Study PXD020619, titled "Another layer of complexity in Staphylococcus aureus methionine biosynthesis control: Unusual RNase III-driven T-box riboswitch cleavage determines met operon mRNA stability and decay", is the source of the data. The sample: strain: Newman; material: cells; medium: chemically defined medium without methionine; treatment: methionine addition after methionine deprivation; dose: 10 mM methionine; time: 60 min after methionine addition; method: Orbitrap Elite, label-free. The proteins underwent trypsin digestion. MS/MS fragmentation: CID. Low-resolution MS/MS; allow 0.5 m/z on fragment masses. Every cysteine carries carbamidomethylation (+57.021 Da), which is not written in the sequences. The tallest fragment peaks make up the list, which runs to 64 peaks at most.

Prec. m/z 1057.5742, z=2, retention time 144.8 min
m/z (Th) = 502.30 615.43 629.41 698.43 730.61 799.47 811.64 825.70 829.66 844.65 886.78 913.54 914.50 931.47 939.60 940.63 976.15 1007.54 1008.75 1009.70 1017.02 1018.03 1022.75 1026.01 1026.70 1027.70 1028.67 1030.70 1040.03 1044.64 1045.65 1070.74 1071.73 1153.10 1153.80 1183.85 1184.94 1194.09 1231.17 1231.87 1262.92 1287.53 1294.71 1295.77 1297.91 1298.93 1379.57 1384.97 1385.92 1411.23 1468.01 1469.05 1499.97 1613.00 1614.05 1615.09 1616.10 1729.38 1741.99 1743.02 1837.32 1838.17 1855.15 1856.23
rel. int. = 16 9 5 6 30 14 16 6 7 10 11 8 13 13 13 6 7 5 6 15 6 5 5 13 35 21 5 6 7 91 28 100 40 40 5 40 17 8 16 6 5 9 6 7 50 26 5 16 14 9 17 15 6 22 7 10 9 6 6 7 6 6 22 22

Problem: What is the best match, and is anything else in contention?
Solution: TVDALM(ox)GLNLPSGVDIEIKL
Posterior probability: 99%
Other candidates: none

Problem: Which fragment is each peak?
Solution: 1070.74 y10, 1044.64 b10, 1297.91 y12, 1071.73 y10 M+1, 1183.85 y11, 1026.70 b10-H2O, 730.61 y6, 1045.65 b10 M+1, 1298.93 y12 M+1, 1855.15 b18, 1856.23 b18 M+1, 1613.00 b16, 1184.94 y11 M+1, 1468.01 y14, 502.30 y4, 1384.97 b14, 811.64 y7-H2O, 1469.05 y14 M+1, 799.47 b8-H2O, 1385.92 b14 M+1, 931.47 b9, 914.50 b9-NH3, 886.78 y8, 1615.09 y15, 1616.10 y15 M+1, 615.43 y5, 913.54 b9-H2O, 829.66 y7, 1743.02 b17 M+1, 1614.05 b16 M+1, 1741.99 b17, 1499.97 b15, 629.41 b6-H2O